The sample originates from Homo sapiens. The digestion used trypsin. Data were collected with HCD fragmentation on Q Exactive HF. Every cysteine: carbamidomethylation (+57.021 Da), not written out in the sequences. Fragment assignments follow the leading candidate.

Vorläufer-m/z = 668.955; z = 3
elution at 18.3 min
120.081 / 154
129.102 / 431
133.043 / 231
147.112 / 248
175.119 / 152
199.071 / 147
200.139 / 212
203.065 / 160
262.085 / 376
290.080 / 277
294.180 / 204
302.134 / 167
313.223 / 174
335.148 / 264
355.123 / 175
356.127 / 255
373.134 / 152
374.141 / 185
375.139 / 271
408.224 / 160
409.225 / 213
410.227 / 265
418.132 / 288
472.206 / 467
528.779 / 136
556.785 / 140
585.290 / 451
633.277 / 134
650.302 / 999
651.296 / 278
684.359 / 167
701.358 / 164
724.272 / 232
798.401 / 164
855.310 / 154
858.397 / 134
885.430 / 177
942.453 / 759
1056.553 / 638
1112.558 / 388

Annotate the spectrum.
133.043 [a_1]; 175.119 [y_1]; 262.085 [a_2]; 290.080 [b_2]; 335.148 [y_2]; 472.206 [y_3]; 556.785 [y_10 2+]; 585.290 [y_4]; 684.359 [y_5]; 798.401 [y_6]; 885.430 [y_7]; 942.453 [y_8]; 1112.558 [y_10]

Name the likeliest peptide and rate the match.
CEDSDASQGLGSNVIHCR (99%)